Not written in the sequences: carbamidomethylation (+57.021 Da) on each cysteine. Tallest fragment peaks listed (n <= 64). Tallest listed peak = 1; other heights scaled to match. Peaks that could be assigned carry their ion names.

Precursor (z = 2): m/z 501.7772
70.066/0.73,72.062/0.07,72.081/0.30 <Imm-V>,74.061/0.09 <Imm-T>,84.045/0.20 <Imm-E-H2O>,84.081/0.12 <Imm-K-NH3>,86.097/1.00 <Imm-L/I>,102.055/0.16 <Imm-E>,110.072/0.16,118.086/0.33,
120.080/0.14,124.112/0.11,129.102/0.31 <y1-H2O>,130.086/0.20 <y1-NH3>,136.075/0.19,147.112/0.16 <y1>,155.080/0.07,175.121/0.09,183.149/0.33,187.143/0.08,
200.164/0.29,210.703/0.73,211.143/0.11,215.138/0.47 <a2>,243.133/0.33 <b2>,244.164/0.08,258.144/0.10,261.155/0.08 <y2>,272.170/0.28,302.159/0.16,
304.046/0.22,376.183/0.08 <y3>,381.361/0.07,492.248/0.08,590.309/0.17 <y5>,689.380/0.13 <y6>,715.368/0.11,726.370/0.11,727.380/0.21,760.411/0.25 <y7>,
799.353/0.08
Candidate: LEAVTIDNK, probability 99%
Modified residues: none
Chemical formula: C43H75N11O16
Monoisotopic mass: 1001.5393 Da
Matched intensity: 45%
Bonds covered: 6 of 8
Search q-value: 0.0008
From protein: Nucleosome assembly protein (Nap) protein (TGME49_244110, A0A125YU98)
Residues: 94-102
Organism: Toxoplasma gondii

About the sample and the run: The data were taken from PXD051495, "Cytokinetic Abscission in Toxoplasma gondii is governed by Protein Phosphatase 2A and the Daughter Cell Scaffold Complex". Species sampled: Toxoplasma gondii. Proteins were cut into peptides with trypsin. Tandem mass spectra were obtained on Q Exactive HF.